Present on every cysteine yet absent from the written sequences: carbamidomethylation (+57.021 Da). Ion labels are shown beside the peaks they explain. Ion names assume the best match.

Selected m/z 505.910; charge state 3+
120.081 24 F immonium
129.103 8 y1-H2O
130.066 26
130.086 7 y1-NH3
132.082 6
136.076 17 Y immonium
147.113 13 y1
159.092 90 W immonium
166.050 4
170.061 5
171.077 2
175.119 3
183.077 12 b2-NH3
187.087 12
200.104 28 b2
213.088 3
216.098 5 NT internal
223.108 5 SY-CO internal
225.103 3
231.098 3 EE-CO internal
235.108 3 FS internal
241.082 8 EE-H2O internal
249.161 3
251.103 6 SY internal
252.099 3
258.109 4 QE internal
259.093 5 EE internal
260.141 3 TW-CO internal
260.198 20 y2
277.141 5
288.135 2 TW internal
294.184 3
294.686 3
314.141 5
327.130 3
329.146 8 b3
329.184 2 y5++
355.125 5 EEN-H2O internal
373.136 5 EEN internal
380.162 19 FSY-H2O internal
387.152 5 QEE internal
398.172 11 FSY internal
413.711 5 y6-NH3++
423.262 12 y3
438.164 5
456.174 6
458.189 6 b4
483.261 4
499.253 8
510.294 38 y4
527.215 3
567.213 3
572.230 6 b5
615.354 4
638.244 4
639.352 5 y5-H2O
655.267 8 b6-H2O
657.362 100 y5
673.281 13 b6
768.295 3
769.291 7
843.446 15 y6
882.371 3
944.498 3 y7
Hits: {"AQEENTWFSYLK": "99%"}
Mods: none
Molecular formula: C70H98N16O22
Monoisotopic mass: 1514.7042 Da
Share of listed intensity explained: 79%
Observed mass: 1514.708 Da
Order taken from the database: A1-Q2

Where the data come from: Derived from Homo sapiens. Proteins were digested with trypsin. Acquired with HCD fragmentation.